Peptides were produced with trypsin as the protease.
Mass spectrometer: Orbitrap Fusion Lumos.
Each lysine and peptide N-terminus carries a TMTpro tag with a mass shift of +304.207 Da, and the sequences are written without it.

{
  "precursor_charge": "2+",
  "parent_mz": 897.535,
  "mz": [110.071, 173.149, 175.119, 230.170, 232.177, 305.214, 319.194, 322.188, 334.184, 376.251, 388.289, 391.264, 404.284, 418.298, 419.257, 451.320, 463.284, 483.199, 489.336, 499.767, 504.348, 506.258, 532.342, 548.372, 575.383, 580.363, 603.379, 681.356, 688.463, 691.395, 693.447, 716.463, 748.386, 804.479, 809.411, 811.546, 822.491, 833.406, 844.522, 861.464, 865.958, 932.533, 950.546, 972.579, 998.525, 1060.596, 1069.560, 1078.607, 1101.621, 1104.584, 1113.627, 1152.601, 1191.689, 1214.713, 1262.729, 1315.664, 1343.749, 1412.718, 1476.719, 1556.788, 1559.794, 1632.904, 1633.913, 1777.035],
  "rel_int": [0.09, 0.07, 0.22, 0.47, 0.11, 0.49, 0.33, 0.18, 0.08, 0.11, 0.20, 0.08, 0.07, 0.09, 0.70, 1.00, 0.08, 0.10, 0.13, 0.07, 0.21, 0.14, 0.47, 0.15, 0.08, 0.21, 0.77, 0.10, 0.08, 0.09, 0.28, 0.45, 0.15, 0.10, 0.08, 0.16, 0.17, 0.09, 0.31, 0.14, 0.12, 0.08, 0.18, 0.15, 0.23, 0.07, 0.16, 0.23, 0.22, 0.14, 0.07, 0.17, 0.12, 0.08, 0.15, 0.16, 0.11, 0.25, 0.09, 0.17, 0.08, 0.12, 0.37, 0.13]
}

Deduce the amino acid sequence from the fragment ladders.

Precursor neutral mass is 1793.055 Da (m/z 897.535, charge state 2+).

y ladder, read from the C-terminal end, beginning with water plus a proton (19.018):
y1 451.320: +432.302 = K(+304.21)
y2 580.363: +129.043 = E
y3 693.447: +113.084 = L/I
y4 822.491: +129.044 = E
y5 950.546: +128.055 = Q
y6 1078.607: +128.061 = Q
y7 1191.689: +113.082 = L/I
y8 1262.729: +71.040 = A
MH+ exceeds the last y ion by 531.33, corresponding to a gap consistent with A + R, or L/I + N, or Q + V, after taking off the terminal +304.21

The b-ion series, read from the N-terminus, with a start of 1.007 (one proton):
b1 419.257: +418.250 = N with the terminal +304.21
b2 532.342: +113.085 = L/I
b3 603.379: +71.037 = A
b4 716.463: +113.084 = L/I
b5 844.522: +128.059 = Q
b6 972.579: +128.057 = Q
b7 1101.621: +129.042 = E
b8 1214.713: +113.092 = L/I
b9 1343.749: +129.036 = E
Interval from the last b ion to the full peptide (MH+ less H2O): 432.30 = K(+304.21)

The match is the peptide NIAIQQELEK. Its calculated mass is 1793.054 Da. The masses do not tell L from I, so that choice is not read from the ladders.

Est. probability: 99%
Labelled peaks: {"305.21": "tag ion", "391.26": "a1+", "419.26": "b1+", "451.32": "y1+", "504.35": "a2+", "532.34": "b2+", "575.38": "a3+", "580.36": "y2+", "603.38": "b3+", "688.46": "a4+", "693.45": "y3+", "716.46": "b4+", "804.48": "y4-H2O+", "822.49": "y4+", "844.52": "b5+", "932.53": "y5-H2O+", "950.55": "y5+", "972.58": "b6+", "1060.60": "y6-H2O+", "1078.61": "y6+", "1101.62": "b7+", "1191.69": "y7+", "1214.71": "b8+", "1262.73": "y8+", "1343.75": "b9+"}